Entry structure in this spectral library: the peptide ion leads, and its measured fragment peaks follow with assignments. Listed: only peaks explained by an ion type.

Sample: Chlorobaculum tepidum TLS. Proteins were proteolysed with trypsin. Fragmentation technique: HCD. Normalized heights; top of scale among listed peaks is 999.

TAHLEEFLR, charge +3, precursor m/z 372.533
181.1084;279 (int(AH-CO))
209.1033;976 (int(AH))
215.1394;55 (int(LE-CO))
223.1554;258 (int(HL-CO))
233.1649;203 (int(FL-CO))
241.0815;51 (int(EE-H2O))
243.1335;91 (int(LE))
249.1228;75 (int(EF-CO))
251.1502;308 (int(HL))
259.0926;66 (int(EE))
261.1595;62 (int(FL))
271.1766;335 (y2-NH3)
277.1182;71 (int(EF))
288.2030;999 (y2)
292.1405;409 (b3-H2O)
310.1511;841 (b3)
322.1877;232 (int(AHL))
362.1824;102 (int(HLE-H2O))
380.1929;65 (int(HLE))
395.2397;51 (a4)
405.2241;114 (b4-H2O)
418.2457;82 (y3-NH3)
423.2350;184 (b4)
435.2713;763 (y3)
451.2297;86 (int(AHLE))
463.2483;46 (y7-H2O(2+))
472.2527;76 (y7(2+))
534.2673;107 (b5-H2O)
546.3036;318 (y4-H2O)
552.2817;152 (b5)
564.3137;351 (y4)
675.3448;192 (y5-H2O)
681.3232;51 (b6)
693.3557;359 (y5)
788.4279;105 (y6-H2O)
806.4391;610 (y6)
Assignment confidence: high, 99%